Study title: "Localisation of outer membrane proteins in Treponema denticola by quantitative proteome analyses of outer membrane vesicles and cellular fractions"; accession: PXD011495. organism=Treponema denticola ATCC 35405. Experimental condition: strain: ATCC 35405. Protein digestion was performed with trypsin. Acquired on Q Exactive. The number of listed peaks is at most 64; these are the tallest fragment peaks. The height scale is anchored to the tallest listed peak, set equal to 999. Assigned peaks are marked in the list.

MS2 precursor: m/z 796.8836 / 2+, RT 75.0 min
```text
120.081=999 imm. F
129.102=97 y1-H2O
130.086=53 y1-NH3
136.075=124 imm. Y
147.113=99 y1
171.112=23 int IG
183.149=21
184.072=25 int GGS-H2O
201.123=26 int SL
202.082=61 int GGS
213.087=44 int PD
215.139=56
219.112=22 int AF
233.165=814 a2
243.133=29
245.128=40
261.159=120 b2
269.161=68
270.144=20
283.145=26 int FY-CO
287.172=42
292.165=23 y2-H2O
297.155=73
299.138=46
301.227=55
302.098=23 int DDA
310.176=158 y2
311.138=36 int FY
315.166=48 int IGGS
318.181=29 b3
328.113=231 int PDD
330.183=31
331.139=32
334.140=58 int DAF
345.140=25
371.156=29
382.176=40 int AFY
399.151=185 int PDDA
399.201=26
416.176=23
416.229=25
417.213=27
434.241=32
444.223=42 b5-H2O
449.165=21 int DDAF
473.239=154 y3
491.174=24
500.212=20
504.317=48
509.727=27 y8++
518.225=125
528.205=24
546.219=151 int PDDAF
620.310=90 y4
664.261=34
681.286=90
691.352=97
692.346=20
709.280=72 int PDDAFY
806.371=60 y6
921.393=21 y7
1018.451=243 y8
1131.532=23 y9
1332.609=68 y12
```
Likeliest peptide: FIGGSLPDDAFYYK
Probability: 99%
Alternatives: none
Modifications: none | Elemental formula: C77H105N15O22 | Calculated monoisotopic mass: 1591.7559 Da | Mass error: -2.0 ppm | Matched intensity: 79% | Taxon: Treponema denticola | Measured neutral mass: 1591.753 Da | Order not shown by the fragments: F1-I2, G4-S5, D9-A10